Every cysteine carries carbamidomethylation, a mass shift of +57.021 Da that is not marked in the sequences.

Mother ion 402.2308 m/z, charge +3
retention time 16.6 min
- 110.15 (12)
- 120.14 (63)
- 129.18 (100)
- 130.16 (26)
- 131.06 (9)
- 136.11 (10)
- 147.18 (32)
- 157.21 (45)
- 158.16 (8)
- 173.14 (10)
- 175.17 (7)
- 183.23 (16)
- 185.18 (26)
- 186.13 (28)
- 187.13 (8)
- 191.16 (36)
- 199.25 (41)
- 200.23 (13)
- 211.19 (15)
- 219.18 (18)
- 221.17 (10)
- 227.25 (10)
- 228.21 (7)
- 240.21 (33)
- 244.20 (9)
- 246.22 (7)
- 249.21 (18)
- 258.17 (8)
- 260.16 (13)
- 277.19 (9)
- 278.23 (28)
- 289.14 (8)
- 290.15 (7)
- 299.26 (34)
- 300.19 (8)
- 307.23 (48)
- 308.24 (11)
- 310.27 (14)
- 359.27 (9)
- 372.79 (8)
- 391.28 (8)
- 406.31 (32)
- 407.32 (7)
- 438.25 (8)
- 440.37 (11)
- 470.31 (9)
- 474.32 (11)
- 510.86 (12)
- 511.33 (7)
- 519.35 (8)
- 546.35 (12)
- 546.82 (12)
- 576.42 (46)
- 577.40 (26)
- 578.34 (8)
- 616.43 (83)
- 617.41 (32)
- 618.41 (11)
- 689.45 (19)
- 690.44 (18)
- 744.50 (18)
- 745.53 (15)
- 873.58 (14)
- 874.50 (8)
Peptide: LAFEKPIVCK - almost certain
Mods: only the fixed ones; Formula: C56H93N13O14S; Calculated monoisotopic mass: 1203.6686 Da; Bond coverage: 9 of 9; From protein: Elongation factor Tu domain 2 protein (Nmar_0961, A9A2E6); Location: 273-282; Taxon: Nitrosopumilus maritimus; Order not shown by the fragments: none
Peak annotations:
F immonium: 120.14
y1-H2O: 129.18
y1: 147.18
a2: 157.21
b2: 185.18
y6^3: 249.21
y2-H2O: 289.14
y2: 307.23
y6^2: 372.79
b7-H2O^2: 391.28
y3: 406.31
y3+i: 407.32
y8^2: 510.86
y4: 519.35
y9^2: 546.35
y5: 616.43
y5+i: 617.41
y6: 744.50
y7: 873.58
y7+i: 874.50

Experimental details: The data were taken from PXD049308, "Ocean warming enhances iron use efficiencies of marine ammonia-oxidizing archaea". Origin (species): Nitrosopumilus maritimus SCM1. Sample conditions: strain: SCM1; material: whole cells; medium: trace metal clean medium with 1 mM ammonia. Peptides were generated by digestion with trypsin. The data come from Orbitrap Fusion. Low-resolution MS/MS; allow 0.5 m/z on fragment masses.